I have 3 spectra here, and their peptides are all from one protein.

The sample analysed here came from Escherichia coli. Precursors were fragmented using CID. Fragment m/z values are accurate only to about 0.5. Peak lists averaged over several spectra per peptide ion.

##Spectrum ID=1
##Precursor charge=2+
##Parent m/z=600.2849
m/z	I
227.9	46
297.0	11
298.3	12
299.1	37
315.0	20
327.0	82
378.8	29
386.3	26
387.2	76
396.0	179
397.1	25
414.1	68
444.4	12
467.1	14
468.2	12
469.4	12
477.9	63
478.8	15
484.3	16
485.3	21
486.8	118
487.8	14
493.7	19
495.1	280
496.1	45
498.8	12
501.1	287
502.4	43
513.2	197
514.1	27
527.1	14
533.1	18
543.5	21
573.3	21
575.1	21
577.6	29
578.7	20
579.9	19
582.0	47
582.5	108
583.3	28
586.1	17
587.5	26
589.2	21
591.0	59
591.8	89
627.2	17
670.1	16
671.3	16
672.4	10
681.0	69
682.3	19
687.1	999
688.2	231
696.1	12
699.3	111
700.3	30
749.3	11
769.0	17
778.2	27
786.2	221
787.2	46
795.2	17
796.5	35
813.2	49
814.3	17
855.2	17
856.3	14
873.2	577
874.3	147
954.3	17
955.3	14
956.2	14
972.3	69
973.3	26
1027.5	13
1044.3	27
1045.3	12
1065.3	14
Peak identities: 501.1 y4 | 687.1 y5 | 786.2 y6 | 873.2 y7 | 972.3 y8 | 486.8 y8++ | 227.9 b3 | 327.0 b4 | 414.1 b5 | 513.2 b6 | 699.3 b7 | 813.2 b8 | 973.3 b9 | 1044.3 b10 | 396.0 b5-H2O | 495.1 b6-H2O | 299.1 a4 | 397.1 b5-H2O isotope | 496.1 b6-H2O isotope | 514.1 b6 isotope | 688.2 y5 isotope | 700.3 b7 isotope | 787.2 y6 isotope | 814.3 b8 isotope | 874.3 y7 isotope | 1045.3 b10 isotope
Best candidate: GGIVSVWNC(cam)AH
Chance of being right: 0.99

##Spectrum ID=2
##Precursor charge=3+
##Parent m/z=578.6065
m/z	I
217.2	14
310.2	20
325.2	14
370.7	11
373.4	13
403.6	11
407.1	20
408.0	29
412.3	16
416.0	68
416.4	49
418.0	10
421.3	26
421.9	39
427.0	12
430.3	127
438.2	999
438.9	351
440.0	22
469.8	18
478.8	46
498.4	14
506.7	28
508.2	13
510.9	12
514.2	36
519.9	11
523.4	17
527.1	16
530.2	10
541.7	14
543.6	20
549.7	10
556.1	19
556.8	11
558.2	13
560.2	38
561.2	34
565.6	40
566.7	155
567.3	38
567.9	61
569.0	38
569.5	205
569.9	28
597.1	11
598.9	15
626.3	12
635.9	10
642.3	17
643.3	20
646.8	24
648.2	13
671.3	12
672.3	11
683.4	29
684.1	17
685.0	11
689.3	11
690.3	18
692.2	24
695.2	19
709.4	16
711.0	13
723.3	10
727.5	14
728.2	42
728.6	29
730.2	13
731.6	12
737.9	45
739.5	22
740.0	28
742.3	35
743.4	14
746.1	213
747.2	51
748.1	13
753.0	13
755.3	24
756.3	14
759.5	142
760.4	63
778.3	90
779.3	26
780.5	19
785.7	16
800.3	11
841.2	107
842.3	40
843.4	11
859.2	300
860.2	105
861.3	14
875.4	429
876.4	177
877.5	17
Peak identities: 310.2 y2 | 438.9 y3 | 778.3 y6 | 875.4 y7 | 438.2 y7++ | 646.8 y11++ | 759.5 y13++ | 746.1 b7 | 859.2 b8 | 430.3 b8++ | 841.2 b8-H2O | 440.0 y3 isotope | 747.2 b7 isotope | 779.3 y6 isotope | 842.3 b8-H2O isotope | 860.2 b8 isotope | 876.4 y7 isotope
Best candidate: DTPQSC(cam)GLPPIEEYK
Chance of being right: 0.99

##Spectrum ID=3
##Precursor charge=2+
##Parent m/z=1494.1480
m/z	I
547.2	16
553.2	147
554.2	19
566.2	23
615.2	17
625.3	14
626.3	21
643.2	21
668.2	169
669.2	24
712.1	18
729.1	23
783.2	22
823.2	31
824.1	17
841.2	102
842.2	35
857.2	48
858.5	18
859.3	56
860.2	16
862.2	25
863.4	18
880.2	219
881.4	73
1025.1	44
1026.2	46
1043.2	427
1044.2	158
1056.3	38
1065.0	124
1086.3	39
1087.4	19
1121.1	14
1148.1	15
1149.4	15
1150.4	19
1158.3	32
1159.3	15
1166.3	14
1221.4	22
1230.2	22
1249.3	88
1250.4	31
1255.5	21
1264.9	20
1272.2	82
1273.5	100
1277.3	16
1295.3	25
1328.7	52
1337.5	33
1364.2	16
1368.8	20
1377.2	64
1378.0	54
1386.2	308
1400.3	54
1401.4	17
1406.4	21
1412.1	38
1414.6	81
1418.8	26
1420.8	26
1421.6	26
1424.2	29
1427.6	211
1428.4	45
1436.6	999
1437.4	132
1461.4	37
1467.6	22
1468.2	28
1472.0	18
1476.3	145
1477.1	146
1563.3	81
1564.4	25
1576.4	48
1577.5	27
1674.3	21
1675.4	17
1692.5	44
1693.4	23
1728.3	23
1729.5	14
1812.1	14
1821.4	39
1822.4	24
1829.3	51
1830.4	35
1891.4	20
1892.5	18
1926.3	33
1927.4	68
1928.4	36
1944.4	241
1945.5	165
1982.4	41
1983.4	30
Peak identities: 553.2 y4 | 668.2 y5 | 783.2 y6 | 880.2 y7 | 1043.2 y8 | 1158.3 y9 | 1272.2 y10 | 1400.3 y11 | 1563.3 y12 | 1692.5 y13 | 1065.0 y17++ | 1273.5 y21++ | 1337.5 y22++ | 1386.2 y23++ | 1436.6 y24++ | 859.3 b8 | 1295.3 b12 | 1944.4 b17 | 862.2 y7-H2O | 1026.2 y8-NH3 | 1427.6 y24-H2O++ | 729.1 b7-NH3 | 841.2 b8-H2O | 1406.4 b13-H2O | 554.2 y4 isotope | 669.2 y5 isotope | 860.2 b8 isotope | 1044.2 y8 isotope | 1159.3 y9 isotope | 1401.4 y11 isotope | 1564.4 y12 isotope | 1693.4 y13 isotope | 1945.5 b17 isotope
Best candidate: DTPQSC(cam)GLPPIEEYKNDYPDDYNEK
Chance of being right: 0.99

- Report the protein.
  Glycerol-3-phosphate transporter (glpT, P08194).

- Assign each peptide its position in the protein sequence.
  GGIVSVWNCAH (155-165), DTPQSCGLPPIEEYK (210-224), DTPQSCGLPPIEEYKNDYPDDYNEK (210-234).

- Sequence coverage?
  The covered part amounts to 36 of 452 residues (8%).